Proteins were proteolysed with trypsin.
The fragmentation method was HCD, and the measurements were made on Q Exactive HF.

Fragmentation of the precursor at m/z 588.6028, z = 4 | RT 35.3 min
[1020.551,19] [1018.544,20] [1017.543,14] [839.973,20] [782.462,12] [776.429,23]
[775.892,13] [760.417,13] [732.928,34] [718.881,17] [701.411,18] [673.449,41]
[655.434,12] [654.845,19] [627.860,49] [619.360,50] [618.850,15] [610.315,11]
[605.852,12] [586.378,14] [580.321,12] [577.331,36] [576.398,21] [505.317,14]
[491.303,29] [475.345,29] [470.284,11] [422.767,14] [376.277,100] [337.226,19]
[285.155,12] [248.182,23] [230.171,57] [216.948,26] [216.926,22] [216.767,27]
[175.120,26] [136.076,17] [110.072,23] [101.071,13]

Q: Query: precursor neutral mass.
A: Neutral mass: 2350.382 Da; formula: (m/z − 1.00728) × 4.

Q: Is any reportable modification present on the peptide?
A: Yes, it has a TMT 6/10/11-plex tag on the N-terminus, a TMT 6/10/11-plex tag on K3 and a TMT 6/10/11-plex tag on K15.

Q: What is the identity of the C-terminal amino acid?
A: Lysine (K)

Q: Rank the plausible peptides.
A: (tmt)-QEK(tmt)PPDTPIVDPTVK(tmt) 99%

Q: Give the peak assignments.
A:
ion	m/z
imm. Q	101.071
tag ion	230.171
y(4)++	337.226
y(1)	376.277
b(3)++	422.767
y(2)	475.345
y(3)	576.398
b(6)++	577.331
b(7)-H2O++	618.850
b(7)++	627.860
y(4)-H2O	655.434
y(4)	673.449
b(9)++	732.928
b(10)++	782.462
b(11)++	839.973